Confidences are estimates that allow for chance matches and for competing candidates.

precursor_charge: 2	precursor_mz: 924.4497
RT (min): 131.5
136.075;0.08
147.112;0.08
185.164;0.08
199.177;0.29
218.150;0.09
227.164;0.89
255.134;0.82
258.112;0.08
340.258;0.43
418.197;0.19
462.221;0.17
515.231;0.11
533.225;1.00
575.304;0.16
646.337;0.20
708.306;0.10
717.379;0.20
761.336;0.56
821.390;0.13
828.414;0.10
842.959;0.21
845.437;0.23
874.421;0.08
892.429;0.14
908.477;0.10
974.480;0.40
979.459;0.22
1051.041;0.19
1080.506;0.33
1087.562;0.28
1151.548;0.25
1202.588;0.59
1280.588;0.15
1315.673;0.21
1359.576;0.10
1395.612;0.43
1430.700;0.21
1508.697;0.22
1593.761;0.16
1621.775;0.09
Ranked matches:
  (+26.02)-LDYDLDLEQAALDEAK (0.85)
PTMs: an acetaldehyde adduct on the N-terminus
Theoretical neutral mass: 1846.8836 Da
Share of listed intensity explained: 56%
Backbone bonds with an ion: 13 of 15
Observed mass: 1846.885 Da
Residues whose order the peaks leave open: L1-D2, D13-E14
Assignments: imm(Y) at 136.075, y1 at 147.112, y2 at 218.150, b2 at 255.134, b3 at 418.197, y4 at 462.221, b4 at 533.225, y5 at 575.304, y6 at 646.337, y7 at 717.379, b6 at 761.336, y8-NH3 at 828.414, y8 at 845.437, b7 at 874.421, y9 at 974.480, y10 at 1087.562, y11 at 1202.588, y12 at 1315.673, y13 at 1430.700, y14 at 1593.761

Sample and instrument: organism=Heligmosomoides polygyrus bakeri. Conditions of this sample: material: excretory-secretory products; time: L4 stage (6 days post infection). Protein digestion was performed with trypsin. Instrument: LTQ Orbitrap Elite.